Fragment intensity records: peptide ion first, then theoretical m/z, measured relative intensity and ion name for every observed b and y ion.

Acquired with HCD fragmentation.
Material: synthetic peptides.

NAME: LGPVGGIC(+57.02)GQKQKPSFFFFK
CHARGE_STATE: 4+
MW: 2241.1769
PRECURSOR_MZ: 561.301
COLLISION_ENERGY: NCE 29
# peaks
- 147.1128	14 y_1
- 171.1128	14 b_2
- 268.1656	4 b_3
- 294.1812	7 y_2
- 367.2340	2 b_4
- 424.2554	4 b_5
- 441.2496	2 y_3
- 460.2393	12 y_7++
- 481.2769	2 b_6
- 496.9381	2 y_12+++
- 524.2867	3 y_8++
- 550.2817	5 y_13+++
- 552.2960	2 b_16+++
- 587.9764	4 y_14+++
- 588.3160	11 y_9++
- 588.3181	11 y_4
- 601.3188	3 b_17+++
- 606.9835	10 y_15+++
- 625.9907	100 y_16+++
- 652.3635	4 y_10++
- 659.0135	33 y_17+++
- 691.3644	28 y_18+++
- 710.3715	34 y_19+++
- 716.3928	4 y_11++
- 735.3865	3 y_5
- 744.9036	10 y_12++
- 822.4185	4 y_6
- 824.9189	25 y_13++
- 881.4609	4 y_14++
- 901.4745	4 b_17++
- 909.9716	9 y_15++
- 919.4713	29 y_7
- 938.4824	44 y_16++
- 939.4717	30 b_10
- 988.0165	17 y_17++
- 1047.5662	2 y_8
- 1048.5430	2 b_19++

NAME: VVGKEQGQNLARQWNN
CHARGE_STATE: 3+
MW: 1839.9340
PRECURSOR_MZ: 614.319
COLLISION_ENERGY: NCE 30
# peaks
- 133.0608	76 y_1
- 199.1441	70 b_2
- 247.1037	24 y_2
- 256.1656	5 b_3
- 384.2605	4 b_4
- 413.7245	4 b_8++
- 433.1830	7 y_3
- 451.2356	2 y_7++
- 470.7460	21 b_9++
- 513.3031	14 b_5
- 527.2880	13 b_10++
- 561.2416	4 y_4
- 640.8571	15 b_12++
- 641.3617	19 b_6
- 698.3832	8 b_7
- 704.8864	26 b_13++
- 717.3427	27 y_5
- 788.3798	82 y_6
- 793.3951	4 y_13++
- 797.9261	21 b_14++
- 821.9059	100 y_14++
- 826.4418	14 b_8
- 854.9475	50 b_15++
- 871.4401	34 y_15++
- 901.4639	17 y_7
- 940.4847	15 b_9
- 1015.5068	19 y_8
- 1200.5868	5 y_10
- 1328.6454	4 y_11

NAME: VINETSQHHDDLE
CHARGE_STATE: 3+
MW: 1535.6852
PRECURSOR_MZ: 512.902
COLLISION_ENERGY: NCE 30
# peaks
- 148.0604	40 y_1
- 213.1598	31 b_2
- 261.1445	10 y_2
- 327.2027	5 b_3
- 490.7070	2 y_8++
- 541.2309	13 y_9++
- 605.7522	12 y_10++
- 628.2573	8 y_5
- 638.7812	28 b_11++
- 662.7736	100 y_11++
- 695.3233	4 b_12++
- 719.3157	47 y_12++
- 765.3162	9 y_6
- 980.4068	15 y_8
- 1081.4545	18 y_9
- 1210.4971	4 y_10

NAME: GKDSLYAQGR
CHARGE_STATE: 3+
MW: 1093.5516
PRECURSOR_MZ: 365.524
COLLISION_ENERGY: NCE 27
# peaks
- 175.1190	23 y_1
- 186.1237	6 b_2
- 216.1217	3 y_4++
- 232.1404	23 y_2
- 301.1506	10 b_3
- 360.1990	58 y_3
- 388.1827	6 b_4
- 431.2361	100 y_4
- 501.2667	21 b_5
- 594.2994	23 y_5
- 664.3301	7 b_6

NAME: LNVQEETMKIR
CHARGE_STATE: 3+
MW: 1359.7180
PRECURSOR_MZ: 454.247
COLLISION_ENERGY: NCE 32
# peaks
- 175.1190	51 y_1
- 228.1343	86 b_2
- 288.2030	26 y_2
- 324.6967	14 y_5++
- 327.2027	8 b_3
- 389.2180	9 y_6++
- 416.2980	31 y_3
- 453.7393	40 y_7++
- 517.7686	29 y_8++
- 547.3384	33 y_4
- 567.3028	38 y_9++
- 624.3243	30 y_10++
- 648.3862	52 y_5
- 777.4287	53 y_6
- 906.4713	100 y_7
- 1034.5299	44 y_8

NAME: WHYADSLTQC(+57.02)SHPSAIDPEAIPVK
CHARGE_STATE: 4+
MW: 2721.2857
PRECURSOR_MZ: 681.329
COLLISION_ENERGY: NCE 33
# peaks
- 147.1128	38 y_1
- 246.1812	5 y_2
- 324.1455	63 b_2
- 343.2340	100 y_3
- 377.2289	74 y_7++
- 434.7424	9 y_8++
- 456.3181	8 y_4
- 487.2088	19 b_3
- 487.7220	6 b_8++
- 527.3552	21 y_5
- 558.2460	8 b_4
- 656.3978	14 y_6
- 673.2729	6 b_5
- 687.3748	7 y_13++
- 730.8908	5 y_14++
- 743.8121	4 b_12++
- 753.4505	56 y_7
- 760.3049	29 b_6
- 810.9061	12 y_15++
- 868.4775	7 y_8
- 871.3730	9 b_15++
- 873.3890	15 b_7
- 874.9354	6 y_16++
- 925.4593	17 y_17++
- 985.4285	14 b_17++
- 1098.4762	4 b_19++
- 1236.6835	7 y_12

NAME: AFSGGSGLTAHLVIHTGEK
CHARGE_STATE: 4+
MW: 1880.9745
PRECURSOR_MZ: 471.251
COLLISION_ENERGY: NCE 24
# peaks
- 147.1128	5 y_1
- 219.1128	64 b_2
- 286.1454	3 y_5++
- 306.1448	8 b_3
- 333.1768	3 y_3
- 342.6874	3 y_6++
- 345.1978	2 y_9+++
- 363.1663	1 b_4
- 368.8769	2 y_10+++
- 402.5594	3 y_11+++
- 434.2245	11 y_4
- 448.7636	5 y_8++
- 459.2613	6 y_13+++
- 488.2719	17 y_14+++
- 507.2791	20 y_15+++
- 517.2931	15 y_9++
- 526.2863	20 y_16+++
- 552.8116	14 y_10++
- 555.2969	71 y_17+++
- 571.2834	8 y_5
- 579.2969	1 b_18+++
- 603.3355	47 y_11++
- 659.8775	20 y_12++
- 684.3675	13 y_6
- 688.3882	79 y_13++
- 731.9042	43 y_14++
- 760.4150	100 y_15++
- 783.4359	11 y_7
- 788.9257	69 y_16++
- 832.4418	6 y_17++
- 896.5200	7 y_8
- 1033.5789	3 y_9